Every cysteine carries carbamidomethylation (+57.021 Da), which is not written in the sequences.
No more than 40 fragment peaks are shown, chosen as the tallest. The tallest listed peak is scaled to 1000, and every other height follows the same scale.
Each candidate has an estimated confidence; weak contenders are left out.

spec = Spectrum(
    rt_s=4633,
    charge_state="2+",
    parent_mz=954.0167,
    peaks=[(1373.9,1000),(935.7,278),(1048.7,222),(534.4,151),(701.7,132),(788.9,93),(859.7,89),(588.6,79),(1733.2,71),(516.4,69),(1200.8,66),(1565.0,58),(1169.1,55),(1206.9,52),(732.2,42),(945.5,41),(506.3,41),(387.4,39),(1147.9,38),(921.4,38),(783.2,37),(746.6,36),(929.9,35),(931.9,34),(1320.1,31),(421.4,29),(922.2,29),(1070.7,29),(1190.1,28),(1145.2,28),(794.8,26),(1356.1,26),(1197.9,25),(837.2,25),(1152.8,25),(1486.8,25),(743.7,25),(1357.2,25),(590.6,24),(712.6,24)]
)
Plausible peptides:
* FSGEIPEVLFSLSNLVR (99%)
Modified residues: none
Mass error: -0.6 ppm
Matched intensity: 77%
Bonds covered: 11 of 16
Measured neutral mass: 1906.019 Da
Residues the ladder does not order: F1-S2, G3-E4, P6-E7, S13-N14, L15-V16
Fragment ions: 1373.9 (y(12)), 935.7 (y(8)), 1048.7 (y(9)), 534.4 (b(5)), 701.7 (y(6)), 788.9 (y(7)), 859.7 (b(8)), 588.6 (y(5)), 1733.2 (b(16)), 516.4 (b(5)-H2O), 1206.9 (b(11)), 945.5 (precursor-H2O^2+), 387.4 (y(3)), 1147.9 (y(10)), 1320.1 (b(12)), 421.4 (b(4)), 1356.1 (y(12)-H2O), 837.2 (y(15)^2+), 1357.2 (y(12)-H2O 13C)

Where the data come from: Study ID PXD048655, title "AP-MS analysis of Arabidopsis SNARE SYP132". The sample derives from Arabidopsis thaliana. Conditions of this sample: material: plasma membrane fraction, GFP-trap co-immunoprecipitate. Enzymatic digestion was performed using trypsin. The measurements used LTQ Orbitrap Elite as the mass spectrometer and CID for fragmentation. Low-resolution MS/MS; allow 0.5 m/z on fragment masses.